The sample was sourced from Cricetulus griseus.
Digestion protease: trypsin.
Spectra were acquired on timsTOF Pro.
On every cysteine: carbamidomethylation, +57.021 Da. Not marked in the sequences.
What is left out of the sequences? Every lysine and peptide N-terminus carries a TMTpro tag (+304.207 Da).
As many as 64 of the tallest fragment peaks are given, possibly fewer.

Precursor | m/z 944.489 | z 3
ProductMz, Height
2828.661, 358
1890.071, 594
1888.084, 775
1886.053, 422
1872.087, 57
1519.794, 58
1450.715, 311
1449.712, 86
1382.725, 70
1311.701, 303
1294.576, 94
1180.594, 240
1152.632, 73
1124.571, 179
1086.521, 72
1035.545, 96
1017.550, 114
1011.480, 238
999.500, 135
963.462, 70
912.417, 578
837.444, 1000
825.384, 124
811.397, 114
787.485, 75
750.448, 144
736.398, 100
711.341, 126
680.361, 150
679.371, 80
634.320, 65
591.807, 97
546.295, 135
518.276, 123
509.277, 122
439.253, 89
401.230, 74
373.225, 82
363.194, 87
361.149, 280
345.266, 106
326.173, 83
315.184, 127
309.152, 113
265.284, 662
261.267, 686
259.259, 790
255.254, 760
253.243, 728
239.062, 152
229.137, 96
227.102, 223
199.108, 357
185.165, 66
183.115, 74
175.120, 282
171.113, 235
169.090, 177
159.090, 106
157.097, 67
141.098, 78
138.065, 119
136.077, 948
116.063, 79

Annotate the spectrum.
175.120 y1 +R
711.341 y7
825.384 y8 +N
912.417 y9 +S
1011.480 y10 +V
1124.571 y11 +L
1449.712 y14 +PEV
679.371 b3 +TLC
736.398 b4 +G
837.444 b5 +T
1035.545 b7 +PT
1311.701 b9 +YL
1382.725 b10 +A
1017.550 b7-H2O
1180.594 b8-H2O
326.173 int PEV
439.253 int PEVL
546.295 int PTYLA
136.077 imm. Y

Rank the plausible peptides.
TLCGTPTYLAPEVLVSNGTAGYSR, 99%
Another precursor seems to contribute: VM[Oxidation]EMFQPSAVVLQCGSDSLSGDR [z=3] - b3 680.361, b4 811.397, b6 1086.521, y12 1294.576